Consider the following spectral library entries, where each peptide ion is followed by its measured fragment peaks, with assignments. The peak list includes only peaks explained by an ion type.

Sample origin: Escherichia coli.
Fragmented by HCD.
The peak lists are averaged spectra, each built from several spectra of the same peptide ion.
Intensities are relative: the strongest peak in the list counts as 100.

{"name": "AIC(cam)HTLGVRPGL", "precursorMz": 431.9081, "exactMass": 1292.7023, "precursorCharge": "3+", "peak_list": {"110.072": [31.1, "imm(H)"], "112.087": [2.2, "imm(R-NH3)"], "129.102": [11.3, "GV-CO internal"], "133.043": [5.6, "imm(C(cam))"], "155.081": [6.4, "PG internal"], "157.097": [2.7, "GV internal"], "157.134": [100.0, "a2"], "185.128": [11.1, "b2"], "239.114": [6.3, "HT internal"], "270.102": [8.0, "C(cam)H-CO internal"], "286.176": [13.5, "y3"], "298.097": [62.6, "C(cam)H internal"], "313.198": [5.9, "GVR internal"], "381.134": [5.5, "C(cam)HT-H2O internal"], "399.144": [12.1, "C(cam)HT internal"], "411.181": [2.5, "IC(cam)H internal"], "425.251": [3.5, "y4-NH3"], "442.277": [8.2, "y4"], "466.277": [8.7, "y9-H2O++"], "475.283": [5.9, "y9++"], "541.346": [5.4, "y5"], "546.293": [9.8, "y10-H2O++"], "555.299": [9.4, "y10++"], "583.266": [3.2, "b5"], "598.367": [51.8, "y6"], "678.343": [11.3, "b6-H2O"], "711.451": [26.6, "y7"], "794.488": [9.8, "y8-H2O"], "812.499": [42.9, "y8"], "949.557": [4.8, "y9"]}}
Confidence: secure

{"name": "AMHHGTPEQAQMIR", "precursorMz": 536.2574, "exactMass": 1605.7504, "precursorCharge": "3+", "peak_list": {"158.093": [17.8, "y1-NH3"], "175.091": [18.7, "a2"], "175.119": [100.0, "y1"], "271.177": [15.5, "y2-NH3"], "288.203": [20.7, "y2"], "296.133": [11.2, "HGT internal"], "322.134": [12.0, "b3-H2O"], "340.144": [28.1, "b3"], "355.161": [27.8, "PEQ internal"], "357.663": [15.2, "b7-H2O++"], "419.243": [42.7, "y3"], "449.209": [19.3, "a4"], "477.203": [17.9, "b4"], "530.275": [24.5, "y4-NH3"], "534.224": [15.3, "b5"], "547.304": [58.2, "y4"], "607.281": [14.6, "a6"], "617.261": [40.8, "b6-H2O"], "618.346": [90.6, "y5"], "635.274": [50.7, "b6"], "729.374": [38.0, "y6-NH3"], "746.398": [60.0, "y6"], "858.418": [15.1, "y7-NH3"], "861.369": [19.6, "b8"], "875.443": [23.1, "y7"]}}
Confidence: secure

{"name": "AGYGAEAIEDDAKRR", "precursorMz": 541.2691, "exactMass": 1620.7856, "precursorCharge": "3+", "peak_list": {"129.066": [18.1, "b2"], "136.076": [100.0, "imm(Y)"], "158.092": [3.8, "y1-NH3"], "175.118": [22.4, "y1"], "265.679": [5.4, "y4++"], "323.191": [3.9, "y5++"], "329.149": [5.0, "GAEA internal"], "501.771": [4.4, "y8++"], "535.264": [4.1, "prec-H2O+++"], "537.290": [32.3, "y9++"], "601.810": [20.5, "y10++"], "637.330": [25.1, "y11++"], "645.378": [4.3, "y5"], "665.838": [88.5, "y12++"], "747.370": [14.1, "y13++"], "775.881": [27.4, "y14++"], "889.456": [4.6, "y7"]}}
Confidence: secure

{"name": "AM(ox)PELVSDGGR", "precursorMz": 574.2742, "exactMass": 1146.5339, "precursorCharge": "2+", "peak_list": {"102.055": [6.5, "imm(E)"], "112.087": [9.1, "imm(R-NH3)"], "155.082": [8.7, "b2-CH4SO"], "158.093": [13.1, "y1-NH3"], "175.119": [49.3, "y1"], "219.080": [16.0, "b2"], "232.141": [14.6, "y2"], "272.135": [5.7, "y3-NH3"], "289.162": [56.8, "y3"], "340.187": [26.0, "PEL internal"], "404.191": [6.7, "y4"], "465.239": [11.0, "y9++"], "474.195": [5.6, "y5-NH3"], "491.221": [26.7, "y5"], "590.290": [28.3, "y6"], "703.374": [40.8, "y7"], "832.417": [23.0, "y8"], "911.462": [5.5, "y9-H2O"], "912.449": [5.6, "y9-NH3"], "929.469": [100.0, "y9"]}}
Confidence: secure